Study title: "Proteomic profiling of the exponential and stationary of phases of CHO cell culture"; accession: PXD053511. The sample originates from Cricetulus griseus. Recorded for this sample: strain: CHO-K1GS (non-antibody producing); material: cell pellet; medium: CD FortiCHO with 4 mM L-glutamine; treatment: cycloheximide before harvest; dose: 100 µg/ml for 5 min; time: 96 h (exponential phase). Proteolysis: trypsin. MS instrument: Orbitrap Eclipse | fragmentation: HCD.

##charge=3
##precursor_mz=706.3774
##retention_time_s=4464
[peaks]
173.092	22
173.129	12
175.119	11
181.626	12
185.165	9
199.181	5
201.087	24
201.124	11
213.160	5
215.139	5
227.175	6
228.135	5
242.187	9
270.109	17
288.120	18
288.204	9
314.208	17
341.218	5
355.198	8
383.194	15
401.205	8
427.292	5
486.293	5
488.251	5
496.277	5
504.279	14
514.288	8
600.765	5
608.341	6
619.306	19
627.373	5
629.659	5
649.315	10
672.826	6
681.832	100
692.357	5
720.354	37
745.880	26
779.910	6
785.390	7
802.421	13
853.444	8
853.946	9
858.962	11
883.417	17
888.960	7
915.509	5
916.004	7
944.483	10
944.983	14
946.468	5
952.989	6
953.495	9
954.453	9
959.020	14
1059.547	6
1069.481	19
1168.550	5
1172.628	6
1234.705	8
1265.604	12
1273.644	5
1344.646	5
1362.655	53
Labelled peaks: 175.12: y1 | 288.20: y2 | 504.28: y4 | 619.31: y5 | 720.35: y6 | 883.42: y7 | 954.45: y8 | 1069.48: y9 | 1168.55: y10 | 1265.60: y11 | 1362.66: y12 | 681.83: y12^2 | 745.88: y13^2 | 802.42: y14^2 | 858.96: y15^2 | 915.51: y16^2 | 959.02: y17^2 | 201.09: b2 | 288.12: b3 | 401.21: b4 | 514.29: b5 | 627.37: b6 | 1234.71: b12 | 1344.65: y12-H2O | 672.83: y12-H2O^2 | 270.11: b3-H2O | 383.19: b4-H2O | 496.28: b5-H2O | 173.09: a2 | 486.29: a5 | 173.13: int. SL-CO | 199.18: int. LL-CO | 201.12: int. SL | 227.18: int. LL | 242.19: int. LK | 314.21: int. SLL | 427.29: int. SLLL | 916.00: y16^2 iso1
Peptide: AESLLLKPPVDAYTDSELR 0.99
Calculated monoisotopic mass: 2116.1052 Da | Intensity explained: 76% | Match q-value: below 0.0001 | Protein match: WD repeat-containing protein 76 (Wdr76, A0A9J7G8W8) | Position in protein: 107-125 | Organism: Cricetulus griseus